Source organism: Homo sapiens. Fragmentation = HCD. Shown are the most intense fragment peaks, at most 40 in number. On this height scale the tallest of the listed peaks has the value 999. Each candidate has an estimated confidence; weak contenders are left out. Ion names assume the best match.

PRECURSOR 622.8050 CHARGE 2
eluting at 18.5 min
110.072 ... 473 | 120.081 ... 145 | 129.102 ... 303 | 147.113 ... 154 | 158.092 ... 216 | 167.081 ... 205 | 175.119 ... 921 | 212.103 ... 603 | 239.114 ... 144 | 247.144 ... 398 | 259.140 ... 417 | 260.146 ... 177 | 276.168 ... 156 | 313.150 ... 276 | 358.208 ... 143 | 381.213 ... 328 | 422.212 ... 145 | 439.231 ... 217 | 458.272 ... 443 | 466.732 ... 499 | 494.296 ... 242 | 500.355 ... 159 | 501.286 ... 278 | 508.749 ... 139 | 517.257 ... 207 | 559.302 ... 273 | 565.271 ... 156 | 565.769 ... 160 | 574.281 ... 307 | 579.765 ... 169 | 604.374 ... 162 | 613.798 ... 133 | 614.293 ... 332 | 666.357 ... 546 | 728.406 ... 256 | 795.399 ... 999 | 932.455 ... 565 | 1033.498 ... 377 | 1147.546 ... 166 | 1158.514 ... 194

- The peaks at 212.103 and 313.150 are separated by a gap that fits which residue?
  A gap of 101.047 fits threonine (T), residue mass 101.048.

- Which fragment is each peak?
  Imm-H = 110.072 | y1-NH3 = 158.092 | y1 = 175.119 | b2 = 212.103 | int. TH = 239.114 | b3 = 313.150 | y3 = 439.231 | y7(2+) = 466.732 | y8-NH3(2+) = 508.749 | y8(2+) = 517.257 | y9-H2O(2+) = 565.271 | y9-NH3(2+) = 565.769 | y9(2+) = 574.281 | p-H2O(2+) = 613.798 | p-NH3(2+) = 614.293 | y5 = 666.357 | y6 = 795.399 | y7 = 932.455 | y8 = 1033.498 | y9 = 1147.546

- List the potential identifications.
  PNTHENLTYR (prob. 99%)

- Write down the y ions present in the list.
  y1, y3, y5, y6, y7, y8 and y9.